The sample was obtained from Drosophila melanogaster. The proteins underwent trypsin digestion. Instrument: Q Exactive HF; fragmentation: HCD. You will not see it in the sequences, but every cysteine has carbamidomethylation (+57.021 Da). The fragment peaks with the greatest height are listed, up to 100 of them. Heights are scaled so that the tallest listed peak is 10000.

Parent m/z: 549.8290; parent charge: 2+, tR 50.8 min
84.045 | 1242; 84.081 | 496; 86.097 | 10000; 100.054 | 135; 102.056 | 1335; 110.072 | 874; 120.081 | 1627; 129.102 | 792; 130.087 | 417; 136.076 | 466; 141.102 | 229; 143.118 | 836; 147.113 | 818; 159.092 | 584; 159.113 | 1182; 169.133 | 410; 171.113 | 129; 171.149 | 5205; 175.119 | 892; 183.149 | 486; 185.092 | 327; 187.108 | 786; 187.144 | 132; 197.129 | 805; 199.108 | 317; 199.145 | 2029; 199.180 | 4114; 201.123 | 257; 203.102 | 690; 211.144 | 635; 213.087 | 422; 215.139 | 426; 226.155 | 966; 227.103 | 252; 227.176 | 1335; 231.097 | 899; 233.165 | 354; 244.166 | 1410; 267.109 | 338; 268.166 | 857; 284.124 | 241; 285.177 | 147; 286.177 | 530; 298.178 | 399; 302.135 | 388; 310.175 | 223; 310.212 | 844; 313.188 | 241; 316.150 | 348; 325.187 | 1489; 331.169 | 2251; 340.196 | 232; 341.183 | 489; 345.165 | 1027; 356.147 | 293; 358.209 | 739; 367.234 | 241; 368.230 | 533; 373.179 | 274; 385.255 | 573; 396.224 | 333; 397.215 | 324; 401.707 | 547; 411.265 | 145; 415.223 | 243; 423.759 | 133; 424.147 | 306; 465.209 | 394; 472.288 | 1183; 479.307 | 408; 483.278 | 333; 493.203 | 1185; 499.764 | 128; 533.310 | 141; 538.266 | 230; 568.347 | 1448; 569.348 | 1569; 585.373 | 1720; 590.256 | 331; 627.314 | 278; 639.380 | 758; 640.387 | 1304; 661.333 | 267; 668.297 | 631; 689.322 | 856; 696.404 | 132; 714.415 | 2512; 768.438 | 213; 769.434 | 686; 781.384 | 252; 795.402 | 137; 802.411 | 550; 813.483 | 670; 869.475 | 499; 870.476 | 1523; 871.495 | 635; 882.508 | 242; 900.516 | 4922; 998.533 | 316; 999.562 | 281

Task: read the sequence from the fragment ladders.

With a charge of 2+, the precursor at m/z 549.8290 amounts to 1097.643 Da as a neutral molecule.

From the C-terminus, the y series, with water plus one proton (19.018) as its origin:
y1 175.119: +156.101 = R
y3 385.255: +210.136 = possibly L/I + P (order not shown)
y4 472.288: +87.033 = S
y5 585.373: +113.085 = L/I
y7 813.483: +228.110 = possibly D + L/I, or E + V, or M + P (order not shown)
y8 900.516: +87.033 = S
Whole peptide (MH+) minus the last y ion: 198.13 = possibly V + V

From a start of one proton (1.007), the b ions read from the N-terminal end:
b2 199.145: +198.138 = possibly V + V
b3 286.177: +87.032 = S

So far the sequence reads [198.138 Da]S[228.110 Da]LS[210.136 Da]R, with masses in place of the unread parts. Any L could be I.

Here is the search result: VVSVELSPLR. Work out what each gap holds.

Gap 198.138 -> VV (198.137)
Gap 228.110 -> VE (228.111)
Gap 210.136 -> PL (210.137)
Total: 1097.644 Da calculated, 1097.643 Da from the precursor.

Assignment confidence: 0.99
Ions assigned:
- immonium L/I, 86.097
- a2, 171.149
- y8, 900.516
- b2, 199.145
- y5, 585.373
- y5-17, 568.347
- immonium E, 102.056
- immonium E-18, 84.045
- y4, 472.288
- y1, 175.119
- b3-18, 268.166
- y7, 813.483
- y3, 385.255
- y3-17, 368.230
- b3, 286.177
- int. LSP, 298.178
- int. SVE, 316.150
- int. VSVE, 415.223
- y8-18, 882.508
- b4-18, 367.234